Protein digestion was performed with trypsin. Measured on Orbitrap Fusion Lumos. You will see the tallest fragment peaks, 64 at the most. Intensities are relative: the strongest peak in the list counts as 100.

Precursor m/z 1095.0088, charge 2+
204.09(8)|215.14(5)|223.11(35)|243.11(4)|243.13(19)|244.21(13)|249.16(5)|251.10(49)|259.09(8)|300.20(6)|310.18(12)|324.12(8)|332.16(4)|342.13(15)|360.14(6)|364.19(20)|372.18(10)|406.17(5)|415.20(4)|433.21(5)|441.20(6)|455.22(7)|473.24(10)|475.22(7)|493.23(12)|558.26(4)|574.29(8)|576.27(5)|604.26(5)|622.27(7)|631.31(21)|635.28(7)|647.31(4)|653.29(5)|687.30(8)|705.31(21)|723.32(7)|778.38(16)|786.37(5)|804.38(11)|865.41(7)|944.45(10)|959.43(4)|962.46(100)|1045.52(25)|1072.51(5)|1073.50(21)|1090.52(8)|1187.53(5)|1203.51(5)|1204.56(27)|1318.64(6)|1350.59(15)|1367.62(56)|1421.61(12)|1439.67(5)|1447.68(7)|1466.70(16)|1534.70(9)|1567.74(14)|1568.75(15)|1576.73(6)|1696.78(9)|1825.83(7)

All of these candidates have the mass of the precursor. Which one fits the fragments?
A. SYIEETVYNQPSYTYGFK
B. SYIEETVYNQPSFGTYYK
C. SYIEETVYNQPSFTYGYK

B, that is, SYIEETVYNQPSFGTYYK. Tally of matched b and y ions: 15 for A, 19 for B and 17 for C.

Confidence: near certain, 99%
Assignments:
310.18,y(2) +YK
473.24,y(3) +Y
574.29,y(4) +T
631.31,y(5) +G
778.38,y(6) +F
865.41,y(7) +S
962.46,y(8) +P
1090.52,y(9) +Q
1204.56,y(10) +N
1367.62,y(11) +Y
1466.70,y(12) +V
1567.74,y(13) +T
1696.78,y(14) +E
1825.83,y(15) +E
251.10,b(2) +SY
364.19,b(3) +I
493.23,b(4) +E
622.27,b(5) +E
723.32,b(6) +T
944.45,y(8)-H2O
1072.51,y(9)-H2O
1073.50,y(9)-NH3
1187.53,y(10)-NH3
475.22,b(4)-H2O
604.26,b(5)-H2O
705.31,b(6)-H2O
804.38,b(7)-H2O
223.11,a(2)
215.14,IE-CO internal
243.11,NQ internal
243.13,IE internal
259.09,EE internal
332.16,PSF internal
342.13,EET-H2O internal
360.14,EET internal
372.18,IEE internal
406.17,YNQ internal
653.29,PSFGTY internal
1568.75,y(13) isotope